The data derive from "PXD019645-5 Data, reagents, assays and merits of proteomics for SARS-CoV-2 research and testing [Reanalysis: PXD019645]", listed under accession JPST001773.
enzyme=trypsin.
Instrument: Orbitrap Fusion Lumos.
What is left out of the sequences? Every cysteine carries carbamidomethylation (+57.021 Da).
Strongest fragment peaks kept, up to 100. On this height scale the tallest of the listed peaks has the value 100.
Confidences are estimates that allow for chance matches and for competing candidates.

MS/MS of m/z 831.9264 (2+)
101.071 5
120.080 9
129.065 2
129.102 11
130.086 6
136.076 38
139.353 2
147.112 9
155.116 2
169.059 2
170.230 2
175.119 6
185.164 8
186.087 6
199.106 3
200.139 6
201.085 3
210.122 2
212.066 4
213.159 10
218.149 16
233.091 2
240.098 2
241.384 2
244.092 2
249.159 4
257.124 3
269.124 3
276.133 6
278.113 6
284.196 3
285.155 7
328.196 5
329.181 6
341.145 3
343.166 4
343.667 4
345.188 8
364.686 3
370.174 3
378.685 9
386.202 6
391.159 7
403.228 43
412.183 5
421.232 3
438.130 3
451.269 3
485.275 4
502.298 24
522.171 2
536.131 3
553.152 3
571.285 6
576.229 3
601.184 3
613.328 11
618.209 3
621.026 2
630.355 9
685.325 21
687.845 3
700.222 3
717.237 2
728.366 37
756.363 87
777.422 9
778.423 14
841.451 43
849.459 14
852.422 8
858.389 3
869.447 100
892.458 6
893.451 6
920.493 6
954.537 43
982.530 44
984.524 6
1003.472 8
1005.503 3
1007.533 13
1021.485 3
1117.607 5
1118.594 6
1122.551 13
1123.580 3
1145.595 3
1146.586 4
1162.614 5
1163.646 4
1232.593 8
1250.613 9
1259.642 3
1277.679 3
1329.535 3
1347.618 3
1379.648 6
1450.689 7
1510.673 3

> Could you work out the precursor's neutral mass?
(m/z − 1.00728) × 2 = 1661.838 Da.

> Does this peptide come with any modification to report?
No modifications to list.

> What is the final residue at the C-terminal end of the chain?
Arginine, i.e. R.

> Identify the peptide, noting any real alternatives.
VLAEQDSAAAQQYIR (near certain)

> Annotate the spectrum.
- 101.071: imm. Q
- 136.076: imm. Y
- 175.119: y1
- 185.164: a2
- 213.159: b2
- 284.196: b3
- 451.269: y3
- 778.423: y6
- 849.459: y7
- 920.493: y8
- 1007.533: y9
- 1122.551: y10
- 1232.593: y11-H2O
- 1250.613: y11
- 1379.648: y12
- 1450.689: y13

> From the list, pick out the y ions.
y1, y3, y6, y7, y8, y9, y10, y11, y12 and y13.

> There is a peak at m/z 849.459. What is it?
m/z 849.459 represents y7, namely the last 7 residues (AAQQYIR), charge 1+.

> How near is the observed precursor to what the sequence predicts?
With a calculated m/z of 831.9259, the error comes to +0.6 ppm.

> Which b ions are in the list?
b2 and b3.